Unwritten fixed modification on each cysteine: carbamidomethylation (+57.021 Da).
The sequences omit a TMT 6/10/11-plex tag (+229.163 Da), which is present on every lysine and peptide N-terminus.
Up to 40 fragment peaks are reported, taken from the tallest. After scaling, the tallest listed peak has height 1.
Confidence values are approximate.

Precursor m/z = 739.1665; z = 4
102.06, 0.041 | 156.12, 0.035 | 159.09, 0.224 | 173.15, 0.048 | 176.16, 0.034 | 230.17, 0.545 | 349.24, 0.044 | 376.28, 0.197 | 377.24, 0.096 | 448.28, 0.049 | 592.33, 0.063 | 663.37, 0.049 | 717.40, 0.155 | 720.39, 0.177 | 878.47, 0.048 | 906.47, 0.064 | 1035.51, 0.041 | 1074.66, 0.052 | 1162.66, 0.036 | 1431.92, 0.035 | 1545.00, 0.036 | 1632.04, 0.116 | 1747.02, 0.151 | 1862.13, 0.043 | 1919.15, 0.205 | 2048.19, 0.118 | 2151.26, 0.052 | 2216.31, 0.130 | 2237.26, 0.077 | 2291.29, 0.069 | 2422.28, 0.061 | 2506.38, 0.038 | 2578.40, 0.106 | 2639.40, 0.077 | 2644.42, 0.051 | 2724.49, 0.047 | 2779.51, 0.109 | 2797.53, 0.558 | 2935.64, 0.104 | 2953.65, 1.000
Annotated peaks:
y1	376.28
y4	717.40
y5	1074.66
y6	1431.92
y7	1545.00
y8	1632.04
y10	1862.13
y11	1919.15
y12	2048.19
y14	2291.29
y17	2506.38
b1	377.24
b2	448.28
b4	592.33
b5	663.37
b6	720.39
b7	906.47
b8	1035.51
b15	2237.26
b18	2578.40
a1	349.24
a7	878.47
precursor	2953.65
imm E	102.06
imm W	159.09
cleaved tag	230.17
Potential peptides:
#1 FAGSAGWEGTESLKKPEDK | 0.99
Mods: only the fixed ones
Chemical formula: C122[13C]16H217N27[15N]4O39
Theoretical neutral mass: 2952.6368 Da
Share of listed intensity explained: 71%
Bonds covered: 14 of 18
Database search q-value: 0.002
Source protein: Protein Red (IK, Q13123)
Protein positions: 414-432
Organism: Homo sapiens
Measured neutral mass: 2952.637 Da
Order taken from the database: G3-S4, T10-E11, P16-D18

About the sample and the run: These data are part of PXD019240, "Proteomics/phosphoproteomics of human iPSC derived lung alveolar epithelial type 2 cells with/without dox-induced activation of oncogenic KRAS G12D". Species: Homo sapiens. Human iPSC-derived alveolar epithelial type 2 cells (iAEC2s) engineered with a doxycycline-inducible oncogenic KRAS G12D cassette were used to model the earliest events of lung adenocarcinoma initiation. Dox-exposed and vehicle-exposed cells were compared by TMT-labelled deep proteomics and phosphoproteomics; all eight samples were pooled in one TMT set, so every run holds both conditions. Recorded for this sample: strain: iPSC line with NKX2-1 GFP and SFTPC tdTomato reporters; material: iPSC-derived alveolar epithelial type 2 cells; genotype: doxycycline-inducible KRAS G12D in AAVS1; extract: whole proteome; tmt mix: doxycycline vs vehicle. Protein digestion was performed with trypsin. Instrument for these spectra: Q Exactive HF-X. Multiply charged fragments may be listed at their singly charged m/z, since the data were charge-deconvoluted.